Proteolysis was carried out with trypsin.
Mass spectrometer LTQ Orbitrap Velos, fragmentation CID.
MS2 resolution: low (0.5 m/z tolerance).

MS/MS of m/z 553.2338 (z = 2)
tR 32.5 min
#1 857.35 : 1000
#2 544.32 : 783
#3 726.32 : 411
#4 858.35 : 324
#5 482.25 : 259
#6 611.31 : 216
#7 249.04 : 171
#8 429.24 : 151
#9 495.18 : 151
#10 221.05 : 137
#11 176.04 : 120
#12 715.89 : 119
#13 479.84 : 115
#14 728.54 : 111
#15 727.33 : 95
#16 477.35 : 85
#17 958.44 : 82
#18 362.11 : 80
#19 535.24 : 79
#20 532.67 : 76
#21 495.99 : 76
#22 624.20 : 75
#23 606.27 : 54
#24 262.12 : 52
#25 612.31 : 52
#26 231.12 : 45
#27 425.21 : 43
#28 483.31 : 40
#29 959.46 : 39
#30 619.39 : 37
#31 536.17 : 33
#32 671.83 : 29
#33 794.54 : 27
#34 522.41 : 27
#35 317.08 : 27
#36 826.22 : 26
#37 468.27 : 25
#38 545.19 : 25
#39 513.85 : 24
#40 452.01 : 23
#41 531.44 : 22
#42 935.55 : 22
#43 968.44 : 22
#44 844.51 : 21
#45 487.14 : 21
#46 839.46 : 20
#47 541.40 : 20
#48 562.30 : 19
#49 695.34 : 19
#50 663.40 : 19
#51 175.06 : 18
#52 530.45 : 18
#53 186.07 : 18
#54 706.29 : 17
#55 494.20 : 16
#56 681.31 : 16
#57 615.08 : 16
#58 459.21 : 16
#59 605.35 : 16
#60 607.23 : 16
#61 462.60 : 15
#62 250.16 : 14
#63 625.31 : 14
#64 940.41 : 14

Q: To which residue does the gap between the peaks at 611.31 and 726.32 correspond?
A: Observed difference: 115.01. Matching residue: aspartate (D). Residue mass: 115.03.

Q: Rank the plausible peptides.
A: FTMDEGYSR - 0.99

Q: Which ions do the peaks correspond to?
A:
mz,ion
262.12,y(2)
425.21,y(3)
482.25,y(4)
611.31,y(5)
726.32,y(6)
857.35,y(7)
429.24,y(7)^2
958.44,y(8)
479.84,y(8)^2
249.04,b(2)
495.18,b(4)
624.20,b(5)
839.46,y(7)-H2O
231.12,b(2)-H2O
362.11,b(3)-H2O
606.27,b(5)-H2O
826.22,b(7)-H2O
221.05,a(2)
544.32,prec-H2O^2
483.31,y(4) iso1
607.23,b(5)-H2O iso1
612.31,y(5) iso1
625.31,b(5) iso1
727.33,y(6) iso1
858.35,y(7) iso1
959.46,y(8) iso1